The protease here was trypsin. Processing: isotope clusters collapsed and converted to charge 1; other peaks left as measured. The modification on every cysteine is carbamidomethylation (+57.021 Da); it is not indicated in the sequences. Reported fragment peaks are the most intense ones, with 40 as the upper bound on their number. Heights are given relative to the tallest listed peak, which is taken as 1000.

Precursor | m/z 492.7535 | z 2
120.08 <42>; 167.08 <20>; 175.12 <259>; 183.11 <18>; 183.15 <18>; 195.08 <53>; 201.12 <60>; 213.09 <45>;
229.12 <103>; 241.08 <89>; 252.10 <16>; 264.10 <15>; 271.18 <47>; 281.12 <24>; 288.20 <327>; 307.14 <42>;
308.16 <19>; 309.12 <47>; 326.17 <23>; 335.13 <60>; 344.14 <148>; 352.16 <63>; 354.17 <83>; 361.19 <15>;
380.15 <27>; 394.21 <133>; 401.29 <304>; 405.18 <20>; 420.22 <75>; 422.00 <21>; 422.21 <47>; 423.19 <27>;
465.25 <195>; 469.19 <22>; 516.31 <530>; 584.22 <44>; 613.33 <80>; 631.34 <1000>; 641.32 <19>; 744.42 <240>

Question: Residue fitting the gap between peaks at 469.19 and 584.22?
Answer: It works out to 115.03, which fits aspartate (D) (residue mass 115.03).

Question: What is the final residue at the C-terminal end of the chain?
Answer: Arginine, written R.

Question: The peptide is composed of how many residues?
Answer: 8 amino acid residues.

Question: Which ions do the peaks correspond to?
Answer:
y5 631.34
y4 516.31
y2 288.20
y3 401.29
y1 175.12
y6 744.42
LDD internal 344.14
LD internal 229.12
b2 241.08
b3 354.17
y5-18 613.33
LD-28 internal 201.12
y2-17 271.18
a2 213.09
b5 584.22
a3 326.17
b4 469.19

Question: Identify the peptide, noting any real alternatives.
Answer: [Gln->pyro-Glu]-QELDDILR - 99%

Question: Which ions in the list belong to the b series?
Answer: b2, b3, b4 and b5.